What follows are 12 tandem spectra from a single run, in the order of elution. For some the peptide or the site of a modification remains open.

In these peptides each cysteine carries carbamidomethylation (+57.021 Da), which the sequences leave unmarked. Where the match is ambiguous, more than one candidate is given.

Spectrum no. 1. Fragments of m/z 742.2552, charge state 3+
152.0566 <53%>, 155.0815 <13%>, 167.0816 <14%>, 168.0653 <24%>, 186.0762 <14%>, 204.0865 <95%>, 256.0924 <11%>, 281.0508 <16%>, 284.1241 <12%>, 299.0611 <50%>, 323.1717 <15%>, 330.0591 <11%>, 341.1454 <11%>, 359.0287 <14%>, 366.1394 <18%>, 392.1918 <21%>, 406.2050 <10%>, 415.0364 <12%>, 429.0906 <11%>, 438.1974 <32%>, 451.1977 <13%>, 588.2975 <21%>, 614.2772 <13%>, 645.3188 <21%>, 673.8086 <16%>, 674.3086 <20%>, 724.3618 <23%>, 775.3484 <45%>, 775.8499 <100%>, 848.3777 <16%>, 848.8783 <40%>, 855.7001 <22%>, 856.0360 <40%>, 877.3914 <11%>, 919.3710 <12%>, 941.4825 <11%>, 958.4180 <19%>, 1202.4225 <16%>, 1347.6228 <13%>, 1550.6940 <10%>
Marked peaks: 451.1977 (y4) | 1202.4225 (y11)
Interpretation: M(+15.99)DPNCSCAAGDSCTCAGSCK (60%)

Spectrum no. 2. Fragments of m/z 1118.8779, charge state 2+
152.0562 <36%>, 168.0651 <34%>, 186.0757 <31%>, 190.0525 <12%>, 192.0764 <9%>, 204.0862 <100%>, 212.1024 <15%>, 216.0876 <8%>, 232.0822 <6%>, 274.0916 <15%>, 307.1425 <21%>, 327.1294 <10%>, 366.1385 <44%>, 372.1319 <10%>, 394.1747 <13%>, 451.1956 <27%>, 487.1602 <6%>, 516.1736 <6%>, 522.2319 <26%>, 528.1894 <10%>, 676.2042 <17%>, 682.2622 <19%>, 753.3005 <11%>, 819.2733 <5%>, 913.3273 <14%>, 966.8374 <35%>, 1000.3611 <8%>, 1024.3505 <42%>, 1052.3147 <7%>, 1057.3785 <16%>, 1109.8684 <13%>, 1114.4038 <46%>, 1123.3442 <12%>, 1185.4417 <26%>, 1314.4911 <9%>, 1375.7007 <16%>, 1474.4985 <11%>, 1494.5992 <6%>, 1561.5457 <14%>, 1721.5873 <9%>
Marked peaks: 190.0525 (b1) | 212.1024 (int PN) | 307.1425 (y2) | 327.1294 (int DPN) | 372.1319 (int PNC) | 394.1747 (y3) | 451.1956 (y4) | 487.1602 (int DPNC) | 516.1736 (b4) | 522.2319 (y5) | 676.2042 (b5) | 682.2622 (y6) | 753.3005 (y7) | 913.3273 (y8) | 966.8374 (y18++) | 1000.3611 (y9) | 1024.3505 (y19++) | 1052.3147 (b8) | 1057.3785 (y10) | 1109.8684 (parent-H2O++) | 1114.4038 (y11) | 1123.3442 (b9) | 1185.4417 (y12) | 1314.4911 (y13) | 1561.5457 (y15) | 1721.5873 (y16)
Interpretation: (+42.01)-M(+15.99)DPNCSCEAGGSCACAGSCK (99%)

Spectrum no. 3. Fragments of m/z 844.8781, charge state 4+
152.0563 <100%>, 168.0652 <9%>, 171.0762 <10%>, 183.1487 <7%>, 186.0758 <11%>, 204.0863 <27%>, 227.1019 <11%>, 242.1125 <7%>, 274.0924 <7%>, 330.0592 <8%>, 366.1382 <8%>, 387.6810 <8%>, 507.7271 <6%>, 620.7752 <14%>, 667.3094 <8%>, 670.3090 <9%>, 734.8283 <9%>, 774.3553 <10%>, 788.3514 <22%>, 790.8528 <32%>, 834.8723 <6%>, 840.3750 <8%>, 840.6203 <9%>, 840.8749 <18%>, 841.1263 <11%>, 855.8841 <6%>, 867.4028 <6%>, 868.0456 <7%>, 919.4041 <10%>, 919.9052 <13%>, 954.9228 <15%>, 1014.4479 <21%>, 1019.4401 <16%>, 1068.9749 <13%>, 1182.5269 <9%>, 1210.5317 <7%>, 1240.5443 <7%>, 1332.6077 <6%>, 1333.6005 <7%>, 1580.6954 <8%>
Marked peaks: 171.0762 (b2-H2O) | 227.1019 (int EP) | 242.1125 (b3-H2O) | 507.7271 (b10++) | 620.7752 (b12++) | 670.3090 (b13++) | 734.8283 (b14++) | 788.3514 (y20+++) | 790.8528 (y13++) | 834.8723 (b16++) | 840.3750 (parent-H2O++++) | 840.6203 (parent-NH3++++) | 840.8749 (parent-NH3++++ 13C) | 841.1263 (parent-NH3++++ 13C2) | 867.4028 (b9-H2O) | 919.4041 (y15++) | 919.9052 (y15++ 13C) | 954.9228 (y16++) | 1014.4479 (b10) | 1019.4401 (y17++) | 1068.9749 (y18++) | 1210.5317 (y10) | 1240.5443 (b12) | 1580.6954 (y13)
Interpretation: STANGPDKNEPEVEAEQPLCSSQSQCKEEK (90%)

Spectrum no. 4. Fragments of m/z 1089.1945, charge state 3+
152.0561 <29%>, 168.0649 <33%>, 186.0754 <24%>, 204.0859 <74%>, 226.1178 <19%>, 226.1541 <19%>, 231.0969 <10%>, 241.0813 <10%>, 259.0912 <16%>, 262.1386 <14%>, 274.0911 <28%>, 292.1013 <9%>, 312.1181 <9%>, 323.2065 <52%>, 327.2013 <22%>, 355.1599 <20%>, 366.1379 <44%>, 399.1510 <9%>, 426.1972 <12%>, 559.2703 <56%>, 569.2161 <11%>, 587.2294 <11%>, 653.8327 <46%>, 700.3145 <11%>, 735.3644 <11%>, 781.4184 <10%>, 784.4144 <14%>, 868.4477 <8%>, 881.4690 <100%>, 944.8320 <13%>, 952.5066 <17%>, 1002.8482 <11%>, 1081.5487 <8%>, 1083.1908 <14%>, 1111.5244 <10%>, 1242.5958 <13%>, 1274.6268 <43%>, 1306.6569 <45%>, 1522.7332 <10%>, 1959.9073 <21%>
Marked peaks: 226.1178 (int PQ) | 226.1541 (int KP) | 231.0969 (a2) | 241.0813 (b2-H2O) | 259.0912 (b2) | 262.1386 (y2) | 312.1181 (b3-H2O) | 323.2065 (int PPK) | 327.2013 (int PTK) | 355.1599 (int EPQ) | 399.1510 (b4-H2O) | 426.1972 (int PQEA) | 559.2703 (y5) | 587.2294 (b6-H2O) | 653.8327 (y12++) | 700.3145 (b7-H2O) | 784.4144 (y7) | 881.4690 (y8) | 952.5066 (y9) | 1081.5487 (y10) | 1083.1908 (parent-H2O+++) | 1111.5244 (y22++) | 1274.6268 (y25++) | 1306.6569 (y12) | 1522.7332 (y14) | 1959.9073 (b20)
Interpretation: EEASTSLPTKPTQGASSASEPQEAPPKPAEDK (90%)

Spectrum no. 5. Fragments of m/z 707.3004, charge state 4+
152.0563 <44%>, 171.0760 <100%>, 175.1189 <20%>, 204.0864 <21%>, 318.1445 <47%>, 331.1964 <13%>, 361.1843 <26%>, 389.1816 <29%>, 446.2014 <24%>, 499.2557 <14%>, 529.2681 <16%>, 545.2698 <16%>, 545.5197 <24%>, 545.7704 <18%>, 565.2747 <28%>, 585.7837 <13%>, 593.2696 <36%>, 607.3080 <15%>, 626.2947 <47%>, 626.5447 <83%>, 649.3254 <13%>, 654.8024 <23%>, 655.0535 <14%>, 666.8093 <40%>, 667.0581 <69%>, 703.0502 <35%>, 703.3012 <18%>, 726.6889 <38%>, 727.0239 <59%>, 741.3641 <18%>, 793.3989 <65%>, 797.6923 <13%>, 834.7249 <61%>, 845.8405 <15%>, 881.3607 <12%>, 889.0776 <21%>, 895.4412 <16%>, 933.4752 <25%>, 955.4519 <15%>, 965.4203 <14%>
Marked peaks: 331.1964 (y3) | 607.3080 (y5) | 703.0502 (parent-NH3++++) | 703.3012 (parent-NH3++++ 13C) | 965.4203 (y8)
Interpretation: FSHVDSPNSECKGEDATDDQFESPK (60%)

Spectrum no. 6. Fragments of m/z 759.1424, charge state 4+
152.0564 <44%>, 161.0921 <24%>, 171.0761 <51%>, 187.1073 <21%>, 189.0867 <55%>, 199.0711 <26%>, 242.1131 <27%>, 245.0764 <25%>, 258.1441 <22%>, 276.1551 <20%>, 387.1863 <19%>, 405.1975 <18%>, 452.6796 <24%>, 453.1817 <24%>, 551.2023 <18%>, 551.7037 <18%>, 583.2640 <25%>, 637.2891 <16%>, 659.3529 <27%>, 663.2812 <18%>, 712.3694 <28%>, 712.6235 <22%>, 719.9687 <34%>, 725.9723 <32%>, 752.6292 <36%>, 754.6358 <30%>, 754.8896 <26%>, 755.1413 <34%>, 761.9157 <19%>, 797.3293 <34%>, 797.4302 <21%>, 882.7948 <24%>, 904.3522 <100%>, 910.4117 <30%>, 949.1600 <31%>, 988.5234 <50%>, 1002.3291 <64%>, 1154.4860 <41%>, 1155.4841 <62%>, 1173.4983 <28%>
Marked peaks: 161.0921 (a2) | 171.0761 (b2-H2O) | 189.0867 (b2) | 242.1131 (b3-H2O) | 258.1441 (y2-H2O) | 276.1551 (y2) | 387.1863 (y3-H2O) | 405.1975 (y3) | 659.3529 (y19+++) | 754.6358 (parent-H2O++++) | 754.8896 (parent-NH3++++) | 755.1413 (parent-NH3++++ 13C) | 761.9157 (y14++) | 882.7948 (y25+++) | 949.1600 (y27+++) | 988.5234 (y19++)
Interpretation: STAQQELDGKPASPTPVIVASHTANKEEK (60%)

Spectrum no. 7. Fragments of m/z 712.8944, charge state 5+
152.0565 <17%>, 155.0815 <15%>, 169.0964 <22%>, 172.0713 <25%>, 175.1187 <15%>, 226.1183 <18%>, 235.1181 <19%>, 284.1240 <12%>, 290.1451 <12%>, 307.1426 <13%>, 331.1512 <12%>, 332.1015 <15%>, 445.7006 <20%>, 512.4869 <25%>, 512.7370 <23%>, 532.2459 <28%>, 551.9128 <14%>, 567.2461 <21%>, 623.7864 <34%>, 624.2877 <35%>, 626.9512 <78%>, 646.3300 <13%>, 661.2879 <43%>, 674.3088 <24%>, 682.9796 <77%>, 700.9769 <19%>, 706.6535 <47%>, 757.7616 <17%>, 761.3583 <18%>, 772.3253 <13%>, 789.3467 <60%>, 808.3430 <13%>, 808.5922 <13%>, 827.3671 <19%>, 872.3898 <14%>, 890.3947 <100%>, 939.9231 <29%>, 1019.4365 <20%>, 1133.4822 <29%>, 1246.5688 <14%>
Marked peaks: 172.0713 (b2) | 226.1183 (int APG) | 307.1426 (y2) | 332.1015 (b3) | 551.9128 (y15+++) | 626.9512 (y18+++) | 682.9796 (y20+++) | 706.6535 (y21+++) | 757.7616 (b13++) | 827.3671 (y15++) | 939.9231 (y18++)
Interpretation: GNCFCYGHASECAPAPGAPAHAEGM(+15.99)VHGACICK (60%)

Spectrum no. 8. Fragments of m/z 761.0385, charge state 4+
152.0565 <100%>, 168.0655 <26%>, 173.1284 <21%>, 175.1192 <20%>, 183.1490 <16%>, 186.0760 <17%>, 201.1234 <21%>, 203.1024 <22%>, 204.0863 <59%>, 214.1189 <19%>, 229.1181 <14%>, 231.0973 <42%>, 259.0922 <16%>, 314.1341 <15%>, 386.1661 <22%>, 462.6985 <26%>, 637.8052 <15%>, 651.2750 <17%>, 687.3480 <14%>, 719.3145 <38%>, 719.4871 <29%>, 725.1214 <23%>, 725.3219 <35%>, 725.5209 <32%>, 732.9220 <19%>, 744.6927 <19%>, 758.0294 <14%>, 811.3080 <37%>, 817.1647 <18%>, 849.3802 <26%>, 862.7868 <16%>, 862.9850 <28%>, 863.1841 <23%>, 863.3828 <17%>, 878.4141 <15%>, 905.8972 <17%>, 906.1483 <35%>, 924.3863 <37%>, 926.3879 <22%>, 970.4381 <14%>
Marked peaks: 214.1189 (b2) | 386.1661 (b4) | 462.6985 (y7++) | 651.2750 (y5) | 811.3080 (y6) | 924.3863 (y7)
Interpretation: VNDGVCDCCDGTDEYNSGVICENTCK (60%)

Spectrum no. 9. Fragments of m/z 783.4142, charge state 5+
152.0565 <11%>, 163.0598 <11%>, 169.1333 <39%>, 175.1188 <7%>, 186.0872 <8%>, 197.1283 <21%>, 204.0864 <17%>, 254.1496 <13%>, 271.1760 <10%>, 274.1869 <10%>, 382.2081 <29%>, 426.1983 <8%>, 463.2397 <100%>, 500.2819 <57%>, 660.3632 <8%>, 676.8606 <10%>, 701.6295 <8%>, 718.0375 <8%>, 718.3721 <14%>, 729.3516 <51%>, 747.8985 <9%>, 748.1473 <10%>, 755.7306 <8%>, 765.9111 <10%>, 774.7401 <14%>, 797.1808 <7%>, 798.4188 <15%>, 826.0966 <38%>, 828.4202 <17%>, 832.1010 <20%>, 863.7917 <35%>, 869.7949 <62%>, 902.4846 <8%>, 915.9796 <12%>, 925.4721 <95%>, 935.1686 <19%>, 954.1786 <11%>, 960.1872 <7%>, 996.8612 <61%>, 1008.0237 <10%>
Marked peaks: 169.1333 (int PV-CO) | 175.1188 (y1) | 186.0872 (int NA) | 197.1283 (int PV) | 254.1496 (int PVG) | 274.1869 (y2) | 382.2081 (b3-NH3) | 426.1983 (int PVGGD) | 463.2397 (y9++) | 500.2819 (y4) | 660.3632 (b14++) | 718.0375 (b22+++) | 718.3721 (b22+++ 13C) | 729.3516 (y7) | 755.7306 (b23+++) | 765.9111 (b16++) | 774.7401 (b24+++) | 798.4188 (b25+++) | 828.4202 (y8) | 832.1010 (b26+++) | 869.7949 (b27+++) | 915.9796 (b19++) | 925.4721 (y9) | 935.1686 (b29+++) | 954.1786 (b30+++) | 996.8612 (b31+++) | 1008.0237 (b21++)
Interpretation: LREGAAPGAARPTAPNAQTPSHLGATLPVGQPVGGDPEVR (90%)

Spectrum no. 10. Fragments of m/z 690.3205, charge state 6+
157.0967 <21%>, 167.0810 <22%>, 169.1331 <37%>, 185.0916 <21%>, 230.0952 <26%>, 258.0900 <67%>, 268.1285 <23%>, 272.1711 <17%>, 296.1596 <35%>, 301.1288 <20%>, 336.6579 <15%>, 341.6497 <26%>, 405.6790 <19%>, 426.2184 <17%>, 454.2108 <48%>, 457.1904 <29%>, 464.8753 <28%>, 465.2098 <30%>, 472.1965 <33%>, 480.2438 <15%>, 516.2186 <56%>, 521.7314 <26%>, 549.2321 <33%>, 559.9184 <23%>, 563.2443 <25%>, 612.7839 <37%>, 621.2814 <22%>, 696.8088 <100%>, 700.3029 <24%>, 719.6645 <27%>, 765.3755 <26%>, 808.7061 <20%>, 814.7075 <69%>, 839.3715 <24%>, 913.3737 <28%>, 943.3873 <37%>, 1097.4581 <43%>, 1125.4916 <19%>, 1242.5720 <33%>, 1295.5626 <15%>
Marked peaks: 157.0967 (int PS-CO) | 167.0810 (int PS-H2O) | 185.0916 (int PS) | 230.0952 (int PC-CO) | 258.0900 (int PC) | 272.1711 (y2) | 296.1596 (int TPP) | 301.1288 (b2) | 341.6497 (b6-H2O++) | 405.6790 (b7-H2O++) | 454.2108 (int VPCP) | 457.1904 (y7++) | 464.8753 (y12+++) | 465.2098 (y12+++ 13C) | 472.1965 (b8++) | 480.2438 (int PSTPP) | 516.2186 (b4) | 521.7314 (b9++) | 549.2321 (y9++) | 559.9184 (y15+++) | 563.2443 (b10-H2O++) | 612.7839 (b11-H2O++) | 621.2814 (y17+++) | 696.8088 (y12++) | 700.3029 (b6) | 719.6645 (y20+++) | 814.7075 (y23+++) | 839.3715 (y15++) | 913.3737 (y7) | 943.3873 (b8) | 1097.4581 (y9) | 1125.4916 (b10-H2O) | 1242.5720 (b11) | 1295.5626 (y11)
Interpretation: HYTNPSQDVTVPCPVPSTPPTPSPSTPPTPSPSCCHPR (90%)

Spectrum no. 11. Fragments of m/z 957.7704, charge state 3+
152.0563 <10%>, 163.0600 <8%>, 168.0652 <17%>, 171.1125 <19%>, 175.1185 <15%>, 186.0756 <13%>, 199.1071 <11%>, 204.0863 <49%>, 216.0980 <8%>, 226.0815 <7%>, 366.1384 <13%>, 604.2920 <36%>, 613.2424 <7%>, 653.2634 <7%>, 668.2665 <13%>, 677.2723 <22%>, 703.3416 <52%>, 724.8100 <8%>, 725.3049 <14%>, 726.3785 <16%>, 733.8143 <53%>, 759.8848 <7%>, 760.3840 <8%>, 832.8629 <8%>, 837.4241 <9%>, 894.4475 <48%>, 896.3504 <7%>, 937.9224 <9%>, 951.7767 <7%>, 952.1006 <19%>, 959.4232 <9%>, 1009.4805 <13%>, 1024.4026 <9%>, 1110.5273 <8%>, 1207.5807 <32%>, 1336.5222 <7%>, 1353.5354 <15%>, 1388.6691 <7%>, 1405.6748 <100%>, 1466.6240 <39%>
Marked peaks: 171.1125 (int PT-CO) | 175.1185 (y1) | 199.1071 (int PT) | 216.0980 (a2) | 226.0815 (b2-H2O) | 604.2920 (y11++) | 613.2424 (b11++) | 653.2634 (b6) | 668.2665 (b12-H2O++) | 677.2723 (b12++) | 703.3416 (y13++) | 724.8100 (b13-H2O++) | 725.3049 (b13-NH3++) | 733.8143 (b13++) | 759.8848 (y14++) | 760.3840 (y14++ 13C) | 832.8629 (b15++) | 837.4241 (y7) | 894.4475 (y8) | 896.3504 (b8) | 951.7767 (parent-H2O+++) | 952.1006 (parent-NH3+++) | 1009.4805 (y9) | 1024.4026 (b9) | 1110.5273 (y10) | 1207.5807 (y11) | 1336.5222 (b12-NH3) | 1353.5354 (b12) | 1405.6748 (y13) | 1466.6240 (b13)
Interpretation: ENNSAHNEQNSQIPTPTDGPSFTVMR (90%)

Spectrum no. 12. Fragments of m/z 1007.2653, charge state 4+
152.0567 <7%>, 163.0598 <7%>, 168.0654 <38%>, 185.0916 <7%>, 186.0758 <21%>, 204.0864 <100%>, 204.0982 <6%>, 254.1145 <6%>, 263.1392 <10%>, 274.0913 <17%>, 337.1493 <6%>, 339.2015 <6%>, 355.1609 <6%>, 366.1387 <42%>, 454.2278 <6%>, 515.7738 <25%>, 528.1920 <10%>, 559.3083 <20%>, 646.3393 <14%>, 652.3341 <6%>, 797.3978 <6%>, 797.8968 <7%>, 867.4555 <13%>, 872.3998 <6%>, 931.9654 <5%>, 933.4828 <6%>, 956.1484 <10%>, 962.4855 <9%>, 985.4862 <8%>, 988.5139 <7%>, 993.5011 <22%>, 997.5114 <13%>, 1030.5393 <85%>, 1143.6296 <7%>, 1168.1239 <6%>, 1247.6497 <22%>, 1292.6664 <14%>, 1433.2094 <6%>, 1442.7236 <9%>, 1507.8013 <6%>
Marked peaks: 339.2015 (int PIQ) | 515.7738 (y10++) | 559.3083 (y5) | 646.3393 (y6) | 797.3978 (b14++) | 797.8968 (b14++ 13C) | 867.4555 (b8) | 931.9654 (b17-H2O++) | 933.4828 (y9) | 988.5139 (b18-H2O++) | 997.5114 (b18++) | 1030.5393 (y10) | 1143.6296 (y11) | 1433.2094 (b27-H2O++) | 1442.7236 (y14-H2O)
Interpretation: SKPSEPIQPVNTWEISSLPSSTVTSETLPSSLSPSVEK (60%)

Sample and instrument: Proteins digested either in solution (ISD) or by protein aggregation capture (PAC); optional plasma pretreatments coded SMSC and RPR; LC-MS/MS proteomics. The protease here was trypsin. These are HCD spectra.